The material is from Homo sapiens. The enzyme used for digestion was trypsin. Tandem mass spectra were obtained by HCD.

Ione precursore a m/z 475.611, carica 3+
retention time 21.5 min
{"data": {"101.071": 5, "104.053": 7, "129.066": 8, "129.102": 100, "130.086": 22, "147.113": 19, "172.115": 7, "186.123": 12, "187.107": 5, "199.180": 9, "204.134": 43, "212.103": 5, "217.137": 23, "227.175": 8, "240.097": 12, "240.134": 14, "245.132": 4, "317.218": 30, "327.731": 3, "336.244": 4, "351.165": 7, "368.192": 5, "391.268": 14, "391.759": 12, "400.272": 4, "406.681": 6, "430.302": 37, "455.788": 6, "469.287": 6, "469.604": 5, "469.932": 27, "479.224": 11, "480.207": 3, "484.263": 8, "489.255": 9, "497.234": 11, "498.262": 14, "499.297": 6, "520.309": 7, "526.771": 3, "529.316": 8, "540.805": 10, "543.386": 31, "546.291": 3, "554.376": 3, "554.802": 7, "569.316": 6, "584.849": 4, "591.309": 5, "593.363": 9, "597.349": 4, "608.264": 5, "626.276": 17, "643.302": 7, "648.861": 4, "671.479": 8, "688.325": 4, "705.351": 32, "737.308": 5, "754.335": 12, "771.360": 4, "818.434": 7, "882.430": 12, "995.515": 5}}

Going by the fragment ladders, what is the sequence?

A precursor at m/z 475.611 with charge 3+ means a neutral mass of 1423.811 Da.

With water plus a proton (19.018) as the starting point, the y ladder from the C-terminus reads:
y1 147.113: +128.095 = K
y2 204.134: +57.021 = G
y3 317.218: +113.084 = L/I
y4 430.302: +113.084 = L/I
y5 543.386: +113.084 = L/I
y6 671.479: +128.093 = K
Final y -> MH+: 753.34 = a gap, not read here

b ladder (N-terminus first), start = proton (1.007):
b 240.097: +239.090 = a gap, not read here
b 368.192: +128.095 = K
b 497.234: +129.042 = E
b 626.276: +129.042 = E
b 754.335: +128.059 = Q
b 882.430: +128.095 = K
b 995.515: +113.085 = L/I

Together the steps give <gap 239.090>KEEQKLLLGK, with each open stretch written as its mass. Each L may be isoleucine.

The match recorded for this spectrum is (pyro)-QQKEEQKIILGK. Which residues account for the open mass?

239.090: (pyro)-QQ, 239.091 by calculation
Total: 1423.803 Da calculated, 1423.811 Da from the precursor.

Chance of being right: 0.99
Peak labels: 147.113 y1, 204.134 y2, 317.218 y3, 430.302 y4, 543.386 y5, 671.479 y6, 336.244 y6^2, 400.272 y7^2, 529.316 y9^2, 593.363 y10^2, 240.097 b2, 368.192 b3, 497.234 b4, 626.276 b5, 754.335 b6, 882.430 b7, 995.515 b8, 498.262 b8^2, 554.802 b9^2, 129.102 y1-H2O, 130.086 y1-NH3, 186.123 y2-H2O, 187.107 y2-NH3, 327.731 y6-NH3^2, 391.759 y7-NH3^2, 455.788 y8-H2O^2, 520.309 y9-H2O^2, 584.849 y10-NH3^2, 351.165 b3-NH3, 479.224 b4-H2O, 480.207 b4-NH3, 608.264 b5-H2O, 737.308 b6-NH3, 489.255 b8-H2O^2, 546.291 b9-NH3^2, 212.103 a2, 469.604 parent-H2O^3, 469.932 parent-NH3^3, 199.180 internal II-CO, 227.175 internal II, 101.071 Q immonium